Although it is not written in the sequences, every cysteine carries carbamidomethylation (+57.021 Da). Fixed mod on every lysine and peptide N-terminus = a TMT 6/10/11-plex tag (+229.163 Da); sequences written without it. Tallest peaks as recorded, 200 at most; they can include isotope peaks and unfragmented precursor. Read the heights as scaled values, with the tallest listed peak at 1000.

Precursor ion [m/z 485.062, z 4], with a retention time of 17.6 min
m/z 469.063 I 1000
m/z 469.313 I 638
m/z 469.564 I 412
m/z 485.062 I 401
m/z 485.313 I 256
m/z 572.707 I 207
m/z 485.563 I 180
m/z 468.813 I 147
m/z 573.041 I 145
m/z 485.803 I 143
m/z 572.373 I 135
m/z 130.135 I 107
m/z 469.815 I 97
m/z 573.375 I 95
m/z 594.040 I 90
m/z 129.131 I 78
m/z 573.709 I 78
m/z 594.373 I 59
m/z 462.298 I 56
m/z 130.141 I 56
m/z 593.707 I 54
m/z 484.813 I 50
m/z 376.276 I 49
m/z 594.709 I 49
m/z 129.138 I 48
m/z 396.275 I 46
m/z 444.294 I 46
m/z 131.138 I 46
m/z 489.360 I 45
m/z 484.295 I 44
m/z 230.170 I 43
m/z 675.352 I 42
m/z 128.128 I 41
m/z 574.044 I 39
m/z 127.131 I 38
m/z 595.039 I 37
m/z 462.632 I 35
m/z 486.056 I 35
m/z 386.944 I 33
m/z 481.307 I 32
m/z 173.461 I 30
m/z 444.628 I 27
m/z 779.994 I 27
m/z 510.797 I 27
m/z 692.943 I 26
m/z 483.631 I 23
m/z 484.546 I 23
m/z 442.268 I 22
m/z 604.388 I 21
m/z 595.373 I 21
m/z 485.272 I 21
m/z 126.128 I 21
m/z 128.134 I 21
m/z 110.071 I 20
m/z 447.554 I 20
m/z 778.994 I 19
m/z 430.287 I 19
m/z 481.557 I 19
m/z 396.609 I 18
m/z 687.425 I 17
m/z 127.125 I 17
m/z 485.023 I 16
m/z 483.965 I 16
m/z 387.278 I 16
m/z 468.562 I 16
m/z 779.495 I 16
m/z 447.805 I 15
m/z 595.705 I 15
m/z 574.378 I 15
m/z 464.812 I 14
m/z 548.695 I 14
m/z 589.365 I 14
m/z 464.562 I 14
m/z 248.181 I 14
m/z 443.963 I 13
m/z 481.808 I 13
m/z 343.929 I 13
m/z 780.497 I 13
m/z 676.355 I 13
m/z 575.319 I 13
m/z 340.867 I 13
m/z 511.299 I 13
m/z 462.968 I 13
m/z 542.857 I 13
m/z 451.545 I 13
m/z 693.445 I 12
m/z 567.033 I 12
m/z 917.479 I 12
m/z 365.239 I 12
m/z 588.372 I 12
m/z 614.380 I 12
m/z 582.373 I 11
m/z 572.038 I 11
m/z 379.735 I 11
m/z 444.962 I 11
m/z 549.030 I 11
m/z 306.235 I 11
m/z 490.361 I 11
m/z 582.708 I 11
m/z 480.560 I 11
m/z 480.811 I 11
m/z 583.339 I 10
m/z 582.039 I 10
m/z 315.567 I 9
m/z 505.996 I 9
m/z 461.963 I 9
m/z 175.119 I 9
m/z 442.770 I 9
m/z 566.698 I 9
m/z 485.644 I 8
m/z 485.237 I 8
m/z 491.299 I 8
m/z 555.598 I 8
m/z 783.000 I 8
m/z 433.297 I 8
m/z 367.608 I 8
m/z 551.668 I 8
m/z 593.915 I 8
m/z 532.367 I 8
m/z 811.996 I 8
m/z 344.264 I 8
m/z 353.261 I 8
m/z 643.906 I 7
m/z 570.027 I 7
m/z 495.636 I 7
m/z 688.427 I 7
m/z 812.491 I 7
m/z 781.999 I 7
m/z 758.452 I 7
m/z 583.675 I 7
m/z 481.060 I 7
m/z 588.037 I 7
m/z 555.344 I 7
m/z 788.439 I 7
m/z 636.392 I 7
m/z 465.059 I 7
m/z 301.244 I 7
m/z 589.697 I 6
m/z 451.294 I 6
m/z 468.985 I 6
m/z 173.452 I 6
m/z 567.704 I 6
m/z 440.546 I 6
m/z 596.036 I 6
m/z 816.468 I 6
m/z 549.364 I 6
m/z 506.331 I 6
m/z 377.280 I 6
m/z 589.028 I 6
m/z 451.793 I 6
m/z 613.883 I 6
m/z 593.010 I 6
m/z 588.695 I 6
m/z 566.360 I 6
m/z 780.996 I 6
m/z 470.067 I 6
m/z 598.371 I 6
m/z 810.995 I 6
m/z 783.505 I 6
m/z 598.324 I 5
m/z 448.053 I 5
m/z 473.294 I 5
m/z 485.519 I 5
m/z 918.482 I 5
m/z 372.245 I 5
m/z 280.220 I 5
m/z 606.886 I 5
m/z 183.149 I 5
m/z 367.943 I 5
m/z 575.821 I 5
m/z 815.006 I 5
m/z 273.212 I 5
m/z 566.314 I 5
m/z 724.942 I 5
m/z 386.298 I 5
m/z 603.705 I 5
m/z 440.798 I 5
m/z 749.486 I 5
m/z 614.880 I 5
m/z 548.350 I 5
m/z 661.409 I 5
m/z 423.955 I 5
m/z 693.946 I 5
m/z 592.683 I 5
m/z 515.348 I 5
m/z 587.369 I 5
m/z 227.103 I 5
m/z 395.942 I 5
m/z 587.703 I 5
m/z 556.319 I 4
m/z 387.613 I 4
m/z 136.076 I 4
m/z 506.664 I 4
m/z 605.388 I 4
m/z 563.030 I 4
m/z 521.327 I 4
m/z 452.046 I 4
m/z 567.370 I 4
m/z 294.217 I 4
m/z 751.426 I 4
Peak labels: 126.128 reporter ion; 127.125 reporter ion; 127.131 reporter ion; 128.128 reporter ion; 128.134 reporter ion; 129.131 reporter ion; 129.138 reporter ion; 130.135 reporter ion; 130.141 reporter ion; 131.138 reporter ion; 230.170 intact tag; 294.217 b1++; 315.567 b2+++; 353.261 b3+++; 376.276 y1+; 377.280 y1+ iso1; 396.275 b4+++; 396.609 b4+++ iso1; 469.063 p-CH4SO++++; 469.313 p-CH4SO++++ iso1; 469.564 p-CH4SO++++ iso2; 469.815 p-CH4SO++++ iso3; 480.560 p-H2O++++; 480.811 p-NH3++++; 481.060 p-NH3++++ iso1; 485.062 p++++; 485.313 p++++ iso1; 485.563 p++++ iso2; 489.360 y2+; 490.361 y2+ iso1; 521.327 b7+++; 587.369 y3-NH3+; 593.915 b4++; 604.388 y3+; 605.388 y3+ iso1; 687.425 y4-CH4SO+; 688.427 y4-CH4SO+ iso1; 724.942 b6++; 751.426 y4+; 816.468 y5-CH4SO+
Best hit: KKLEM(+15.99)DLK
Confidence: probable, 90%
PTMs: oxidation on M5
Calculated monoisotopic mass: 1936.2202 Da
Backbone bonds with an ion: 7 of 7
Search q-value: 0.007
Species: Homo sapiens

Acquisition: Derived from Homo sapiens. Experimental condition: material: sperm from semen; clinical group: normal. The digesting enzyme was trypsin. Run on Orbitrap Fusion, fragmented with HCD.